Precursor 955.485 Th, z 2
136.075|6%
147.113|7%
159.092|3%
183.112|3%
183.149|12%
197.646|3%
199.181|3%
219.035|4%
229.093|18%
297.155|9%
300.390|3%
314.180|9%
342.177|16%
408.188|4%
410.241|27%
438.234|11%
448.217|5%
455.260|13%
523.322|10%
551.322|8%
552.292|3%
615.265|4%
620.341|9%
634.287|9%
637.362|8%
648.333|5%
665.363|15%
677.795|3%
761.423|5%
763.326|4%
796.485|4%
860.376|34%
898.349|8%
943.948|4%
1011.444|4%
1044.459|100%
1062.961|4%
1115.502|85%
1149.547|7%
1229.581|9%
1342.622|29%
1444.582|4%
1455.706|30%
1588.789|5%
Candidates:
* GGNLLLNIAPSPEGEWDK 0.99
PTMs: none
Monoisotopic mass: 1908.9581 Da
Bond coverage: 11 of 17
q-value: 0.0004
Stretches of unproven order: G1-N3, N7-I8, P10-S11, G14-E15, W16-D17
Annotation: 147.113 is y1, 159.092 is imm. W, 229.093 is b3, 314.180 is a4, 342.177 is b4, 438.234 is b5-NH3, 448.217 is y3, 455.260 is b5, 551.322 is b6-NH3, 634.287 is y5, 665.363 is b7-NH3, 763.326 is y6, 860.376 is y7, 1044.459 is y9, 1115.502 is y10, 1342.622 is y12, 1455.706 is y13

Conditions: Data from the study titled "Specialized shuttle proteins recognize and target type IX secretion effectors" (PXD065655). Organism(s): Flavobacterium johnsoniae. Recorded for this sample: strain: CJ1827 (streptomycin-resistant derivative of ATCC 17061); material: cell lysate; medium: Casitone Yeast Extract (CYE); extract: anti-GFP co-immunoprecipitation after DSSO cross-linking. The protein sample was treated with trypsin for digestion. Measured on Q Exactive Plus. Fragment m/z values are singly charged equivalents where a charge could be assigned, and as recorded otherwise.